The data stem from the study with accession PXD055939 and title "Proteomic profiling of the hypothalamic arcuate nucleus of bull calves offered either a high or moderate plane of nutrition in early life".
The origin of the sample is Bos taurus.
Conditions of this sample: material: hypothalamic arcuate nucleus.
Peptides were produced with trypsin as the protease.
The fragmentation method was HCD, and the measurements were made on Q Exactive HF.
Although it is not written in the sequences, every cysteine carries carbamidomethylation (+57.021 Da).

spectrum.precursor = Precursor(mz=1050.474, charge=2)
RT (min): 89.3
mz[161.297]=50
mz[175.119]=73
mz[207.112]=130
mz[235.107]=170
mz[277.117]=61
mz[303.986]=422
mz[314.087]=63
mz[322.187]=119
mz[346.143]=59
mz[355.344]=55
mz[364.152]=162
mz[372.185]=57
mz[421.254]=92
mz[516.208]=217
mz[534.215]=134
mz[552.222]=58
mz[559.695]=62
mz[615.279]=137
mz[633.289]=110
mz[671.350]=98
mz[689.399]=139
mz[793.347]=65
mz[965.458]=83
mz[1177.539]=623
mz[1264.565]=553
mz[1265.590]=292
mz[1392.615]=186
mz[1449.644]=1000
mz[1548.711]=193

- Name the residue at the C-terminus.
  Arginine, symbol R.

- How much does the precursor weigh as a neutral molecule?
  2098.933 Da, i.e. (m/z − 1.00728) × 2.

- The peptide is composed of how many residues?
  18 residues.

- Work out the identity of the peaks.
  175.119 y1 | 322.187 y2 | 421.254 y3 | 671.350 y5 | 965.458 y7 | 1177.539 y9 | 1264.565 y10 | 1392.615 y11 | 1449.644 y12 | 1548.711 y13 | 235.107 b2 | 364.152 b3 | 346.143 b3-H2O | 534.215 b5-H2O | 633.289 b6-H2O | 207.112 a2 | 277.117 int. FE | 372.185 int. VGQS

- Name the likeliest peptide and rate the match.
  SFESTVGQSPDMYSYVFR
Est. probability: 0.99

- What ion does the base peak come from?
  Peak m/z 1449.644 -> y12: the last 12 residues (GQSPDMYSYVFR), charge 1+.

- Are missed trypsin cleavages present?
  No missed cleavages.